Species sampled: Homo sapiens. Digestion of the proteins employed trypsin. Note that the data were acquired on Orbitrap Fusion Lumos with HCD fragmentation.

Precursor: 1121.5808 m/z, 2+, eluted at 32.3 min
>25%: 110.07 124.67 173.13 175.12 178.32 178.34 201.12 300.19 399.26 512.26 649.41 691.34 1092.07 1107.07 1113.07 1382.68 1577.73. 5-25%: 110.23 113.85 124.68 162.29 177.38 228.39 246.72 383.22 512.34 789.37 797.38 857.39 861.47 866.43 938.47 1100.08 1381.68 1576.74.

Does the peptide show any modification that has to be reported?
No, none to report.

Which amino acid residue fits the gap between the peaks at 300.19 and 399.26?
Difference 99.07, in line with valine (V) (residue mass 99.07).

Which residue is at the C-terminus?
Arginine, written R.

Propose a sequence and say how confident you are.
SIVVIHPDTGRELSPEEAHR
Posterior probability: 0.99
Other candidates: none

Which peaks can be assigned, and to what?
y1 175.12
y3 383.22
y4 512.26
y8 938.47
y12 1381.68
y12++ 691.34
y14++ 797.38
b2 201.12
b3 300.19
b4 399.26
b5 512.34
b6 649.41
b8 861.47
y14-NH3 1576.74
y15-NH3++ 857.39
a2 173.13
precursor-NH3++ 1113.07
H immonium 110.07
y12 M+1 1382.68
y14-NH3 M+1 1577.73

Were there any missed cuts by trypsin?
It contains 1, located after R11.

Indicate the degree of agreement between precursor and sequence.
That is an error of -1.4 ppm, since the calculated m/z is 1121.5824.

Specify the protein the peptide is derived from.
Periplakin (PPL, O60437), residues 1657 to 1676.